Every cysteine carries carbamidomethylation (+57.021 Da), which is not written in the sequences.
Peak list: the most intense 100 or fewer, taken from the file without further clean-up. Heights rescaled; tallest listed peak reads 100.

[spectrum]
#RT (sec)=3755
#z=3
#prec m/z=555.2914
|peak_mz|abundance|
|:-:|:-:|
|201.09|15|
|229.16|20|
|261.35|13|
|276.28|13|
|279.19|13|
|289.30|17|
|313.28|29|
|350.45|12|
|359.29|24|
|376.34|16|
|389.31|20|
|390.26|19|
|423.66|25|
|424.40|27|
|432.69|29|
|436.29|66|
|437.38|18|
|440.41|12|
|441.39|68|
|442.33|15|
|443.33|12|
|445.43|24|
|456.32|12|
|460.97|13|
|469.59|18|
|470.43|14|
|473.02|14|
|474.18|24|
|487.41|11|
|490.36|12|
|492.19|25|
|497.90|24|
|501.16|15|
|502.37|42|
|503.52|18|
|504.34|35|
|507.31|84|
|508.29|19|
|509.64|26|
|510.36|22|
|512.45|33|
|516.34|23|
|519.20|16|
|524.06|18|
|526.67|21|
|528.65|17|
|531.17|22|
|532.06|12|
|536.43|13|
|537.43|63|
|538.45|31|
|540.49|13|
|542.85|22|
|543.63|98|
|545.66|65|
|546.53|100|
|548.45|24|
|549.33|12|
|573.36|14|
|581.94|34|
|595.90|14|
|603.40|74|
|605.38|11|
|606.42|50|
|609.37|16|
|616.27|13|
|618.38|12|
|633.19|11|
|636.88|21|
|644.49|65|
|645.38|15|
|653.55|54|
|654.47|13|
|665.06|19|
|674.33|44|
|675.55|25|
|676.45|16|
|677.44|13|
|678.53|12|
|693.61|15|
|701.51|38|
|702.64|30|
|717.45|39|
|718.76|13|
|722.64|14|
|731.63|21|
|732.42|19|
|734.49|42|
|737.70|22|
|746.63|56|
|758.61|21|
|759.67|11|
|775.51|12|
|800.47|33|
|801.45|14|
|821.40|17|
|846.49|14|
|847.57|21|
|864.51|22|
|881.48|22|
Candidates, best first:
1. DGWDKVVFNTLQGGK | 0.99
Mods: none | Chemical formula: C75H114N20O23 | Precursor mass error: +9.5 ppm | Bonds covered: 9 of 14 | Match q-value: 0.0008 | Taxon: Homo sapiens | Precursor neutral mass: 1662.852 Da | Termini: one end was not made by the enzyme
Labelled peaks:
359.29  b3 or y7²⁺
389.31  y4
436.29  y12³⁺
474.18  b4
502.37  y5
503.52  y5 13C
581.94  b10²⁺
595.90  y11²⁺
603.40  y6
653.55  y12²⁺
701.51  b6
717.45  y7
746.63  y13²⁺
800.47  b7
801.45  b7 13C
864.51  y8

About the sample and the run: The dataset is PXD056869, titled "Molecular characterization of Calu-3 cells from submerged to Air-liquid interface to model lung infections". The specimen is from Homo sapiens. The proteins had been digested by trypsin. Fragmentation: CID; instrument: LTQ Orbitrap Velos. MS2 resolution: low (0.5 m/z tolerance).